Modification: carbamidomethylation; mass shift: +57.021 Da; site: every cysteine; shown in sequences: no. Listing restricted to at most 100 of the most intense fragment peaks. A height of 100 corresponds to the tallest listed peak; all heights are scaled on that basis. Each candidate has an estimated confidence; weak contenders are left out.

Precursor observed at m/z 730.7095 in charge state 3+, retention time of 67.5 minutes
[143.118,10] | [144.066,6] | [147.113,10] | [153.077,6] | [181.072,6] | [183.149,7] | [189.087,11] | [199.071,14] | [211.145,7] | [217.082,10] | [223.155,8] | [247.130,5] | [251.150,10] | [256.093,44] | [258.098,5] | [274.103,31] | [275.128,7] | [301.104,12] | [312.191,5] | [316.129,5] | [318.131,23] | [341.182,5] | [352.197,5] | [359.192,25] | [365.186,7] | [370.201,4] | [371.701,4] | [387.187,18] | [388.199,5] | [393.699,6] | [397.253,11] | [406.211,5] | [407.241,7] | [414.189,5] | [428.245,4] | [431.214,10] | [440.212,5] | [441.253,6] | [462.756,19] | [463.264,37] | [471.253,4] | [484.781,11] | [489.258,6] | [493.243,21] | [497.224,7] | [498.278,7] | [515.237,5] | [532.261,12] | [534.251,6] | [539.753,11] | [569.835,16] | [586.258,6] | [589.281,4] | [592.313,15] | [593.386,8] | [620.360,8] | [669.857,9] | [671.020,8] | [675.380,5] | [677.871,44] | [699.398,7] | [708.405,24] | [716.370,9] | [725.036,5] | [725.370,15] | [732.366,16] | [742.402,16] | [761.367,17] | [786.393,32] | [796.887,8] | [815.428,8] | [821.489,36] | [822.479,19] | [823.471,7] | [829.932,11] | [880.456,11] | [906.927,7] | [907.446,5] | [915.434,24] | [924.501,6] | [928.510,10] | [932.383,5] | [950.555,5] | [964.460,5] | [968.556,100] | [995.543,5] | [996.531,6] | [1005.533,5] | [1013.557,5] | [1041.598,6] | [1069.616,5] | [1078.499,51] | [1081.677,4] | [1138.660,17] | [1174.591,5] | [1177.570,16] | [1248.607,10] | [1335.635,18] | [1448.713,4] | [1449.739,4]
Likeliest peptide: [+43.0058]-HHITPLLSAVYEGHVSCVK, probability 99%
Modified residues: carbamylation on the N-terminus; Molecular formula: C97H152N28O28S; Calculated mass: 2189.1052 Da; Precursor error: +0.7 ppm; Share of listed intensity explained: 33%; Backbone bonds with an ion: 16 of 18; Protein match: Myotrophin (MTPN, P58546); Precursor neutral mass: 2189.107 Da
Assignments:
- 147.113: y1
- 406.211: y3
- 493.243: y4
- 592.313: y5
- 365.186: y6^2+
- 786.393: y7
- 393.699: y7^2+
- 915.434: y8
- 1078.499: y9
- 539.753: y9^2+
- 1177.570: y10
- 589.281: y10^2+
- 1248.607: y11
- 1335.635: y12
- 1448.713: y13
- 829.932: y15^2+
- 880.456: y16^2+
- 1005.533: y18^2+
- 181.072: b1
- 318.131: b2
- 431.214: b3
- 532.261: b4
- 742.402: b6
- 371.701: b6^2+
- 428.245: b7^2+
- 1013.557: b9
- 388.199: y3-18
- 924.501: b8-18
- 462.756: b8-18^2+
- 995.543: b9-18
- 498.278: b9-18^2+
- 153.077: a1
- 725.036: parent-17^3+
- 312.191: internal ITP
- 352.197: internal HIT

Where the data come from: The material is from Homo sapiens. Recorded for this sample: strain: NB4; material: cells; medium: RPMI-1640; method: label-free nanoLC-MS/MS, Q Exactive, Top10 HCD. The proteins underwent trypsin digestion. Fragmentation | HCD.